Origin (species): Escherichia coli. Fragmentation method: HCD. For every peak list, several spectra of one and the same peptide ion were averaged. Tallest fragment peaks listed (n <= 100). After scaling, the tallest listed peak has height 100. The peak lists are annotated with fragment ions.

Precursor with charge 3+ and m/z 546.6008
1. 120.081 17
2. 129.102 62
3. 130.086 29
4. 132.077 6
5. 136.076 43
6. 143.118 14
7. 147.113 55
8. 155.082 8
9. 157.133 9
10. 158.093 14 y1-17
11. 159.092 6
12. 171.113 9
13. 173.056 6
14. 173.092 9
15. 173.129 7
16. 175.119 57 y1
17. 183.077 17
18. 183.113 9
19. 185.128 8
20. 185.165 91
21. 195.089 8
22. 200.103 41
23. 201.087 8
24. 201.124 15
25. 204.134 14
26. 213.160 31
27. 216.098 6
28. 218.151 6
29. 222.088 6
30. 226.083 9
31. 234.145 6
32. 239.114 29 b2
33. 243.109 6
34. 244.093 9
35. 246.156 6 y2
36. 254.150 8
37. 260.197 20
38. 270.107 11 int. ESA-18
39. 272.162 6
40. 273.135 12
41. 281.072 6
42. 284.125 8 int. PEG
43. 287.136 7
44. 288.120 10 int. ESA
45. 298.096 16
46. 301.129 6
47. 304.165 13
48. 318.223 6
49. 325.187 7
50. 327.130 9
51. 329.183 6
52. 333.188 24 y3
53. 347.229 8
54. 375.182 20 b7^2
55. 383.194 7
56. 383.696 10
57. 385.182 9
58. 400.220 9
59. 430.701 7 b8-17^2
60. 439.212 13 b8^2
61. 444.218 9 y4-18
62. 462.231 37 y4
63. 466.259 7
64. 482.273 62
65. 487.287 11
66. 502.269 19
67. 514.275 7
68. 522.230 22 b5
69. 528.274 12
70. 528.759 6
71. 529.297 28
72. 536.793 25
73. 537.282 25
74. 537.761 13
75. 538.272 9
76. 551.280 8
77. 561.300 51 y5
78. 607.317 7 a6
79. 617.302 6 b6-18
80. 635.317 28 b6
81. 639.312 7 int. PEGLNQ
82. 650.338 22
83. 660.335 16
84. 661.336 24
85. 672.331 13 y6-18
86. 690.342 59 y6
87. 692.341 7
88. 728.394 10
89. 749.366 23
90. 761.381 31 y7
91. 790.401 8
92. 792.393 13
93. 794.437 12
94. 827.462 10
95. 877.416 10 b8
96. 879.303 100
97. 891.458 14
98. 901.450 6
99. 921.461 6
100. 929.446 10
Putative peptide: THPEGLNQAEVESAR
Confidence: 99%
Chemical formula: C67H108N22O26 | Monoisotopic mass: 1636.7805 Da | Explained intensity: 28% | Protein: Magnesium-transporting ATPase, P-type 1 (mgtA, P0ABB8) | Protein positions: 59-73 | Protein's organism: Escherichia coli | Stretches of unproven order: T1-H2, P3-G5